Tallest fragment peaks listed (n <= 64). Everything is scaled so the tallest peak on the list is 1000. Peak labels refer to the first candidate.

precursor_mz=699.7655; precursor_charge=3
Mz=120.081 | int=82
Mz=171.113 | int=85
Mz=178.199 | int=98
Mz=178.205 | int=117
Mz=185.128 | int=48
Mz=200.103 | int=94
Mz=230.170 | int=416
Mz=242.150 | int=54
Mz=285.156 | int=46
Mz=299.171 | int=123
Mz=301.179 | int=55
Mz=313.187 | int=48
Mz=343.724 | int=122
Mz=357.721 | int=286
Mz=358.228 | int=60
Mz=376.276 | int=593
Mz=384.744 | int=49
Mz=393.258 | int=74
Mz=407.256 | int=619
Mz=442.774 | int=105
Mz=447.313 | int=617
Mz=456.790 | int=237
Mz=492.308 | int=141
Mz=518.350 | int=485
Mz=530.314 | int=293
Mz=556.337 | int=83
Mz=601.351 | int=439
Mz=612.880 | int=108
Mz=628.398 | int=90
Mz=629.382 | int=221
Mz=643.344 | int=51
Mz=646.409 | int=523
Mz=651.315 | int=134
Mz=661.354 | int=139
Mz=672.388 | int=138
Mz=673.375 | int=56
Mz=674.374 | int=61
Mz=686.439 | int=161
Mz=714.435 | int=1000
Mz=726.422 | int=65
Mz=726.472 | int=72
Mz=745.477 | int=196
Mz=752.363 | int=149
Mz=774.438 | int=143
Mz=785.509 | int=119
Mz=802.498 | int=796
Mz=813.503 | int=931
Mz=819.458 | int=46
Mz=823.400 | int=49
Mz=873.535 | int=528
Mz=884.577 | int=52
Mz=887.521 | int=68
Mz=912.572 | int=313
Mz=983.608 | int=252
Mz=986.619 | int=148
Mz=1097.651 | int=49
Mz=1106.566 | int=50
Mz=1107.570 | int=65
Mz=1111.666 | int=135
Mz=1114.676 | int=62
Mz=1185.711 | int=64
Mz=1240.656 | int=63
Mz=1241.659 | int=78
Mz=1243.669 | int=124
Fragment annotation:
- 376.28: y(1) +K[TMT6plex]
- 447.31: y(2) +A
- 518.35: y(3) +A
- 646.41: y(4) +Q
- 745.48: y(5) +V
- 802.50: y(6) +G
- 873.54: y(7) +A
- 986.62: y(8) +L
- 1114.68: y(9) +Q
- 1185.71: y(10) +A
- 530.31: b(3) +K[TMT6plex]GD
- 601.35: b(4) +A
- 301.18: b(4)²⁺
- 714.44: b(5) +L
- 357.72: b(5)²⁺
- 813.50: b(6) +V
- 407.26: b(6)²⁺
- 912.57: b(7) +V
- 456.79: b(7)²⁺
- 983.61: b(8) +A
- 492.31: b(8)²⁺
- 1111.67: b(9) +Q
- 556.34: b(9)²⁺
- 612.88: b(10)²⁺ +L
- 628.40: y(4)-H2O
- 629.38: y(4)-NH3
- 1097.65: y(9)-NH3
- 686.44: a(5)
- 785.51: a(6)
- 884.58: a(7)
- 171.11: internal-VA
- 185.13: internal-AL
- 200.10: internal-AQ
- 242.15: internal-QL
- 285.16: internal-GVQ
- 299.17: internal-VAQ
- 313.19: internal-AQL
- 230.17: tag ion
Match: K[TMT6plex]GDALVVAQLAGVQAAK[TMT6plex]
Estimated probability: 0.80
Lower-ranked matches: [TMT6plex]-KGDALVVAQLAGVQAAK[TMT6plex] (0.20)
Source protein: Molybdenum cofactor biosynthesis protein 1 (Mocs1, Q5RKZ7)
Residues: 529-545
Species: Mus musculus
Neutral mass: 2096.275 Da

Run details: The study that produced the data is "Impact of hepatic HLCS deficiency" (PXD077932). This sample is of Mus musculus origin. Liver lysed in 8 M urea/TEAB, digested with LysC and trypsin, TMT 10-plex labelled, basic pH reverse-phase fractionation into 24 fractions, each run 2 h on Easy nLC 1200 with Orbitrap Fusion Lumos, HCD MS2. The sample: run type: fraction series; material: liver; genotype: Hlcs floxed; time: 24 h fasted; tmt mix: eGFP-injected control and iCre-injected Hlcs liver knockout; fraction: 9. Digestion protease: trypsin. Fragment spectra were generated by HCD and measured on Orbitrap Fusion Lumos.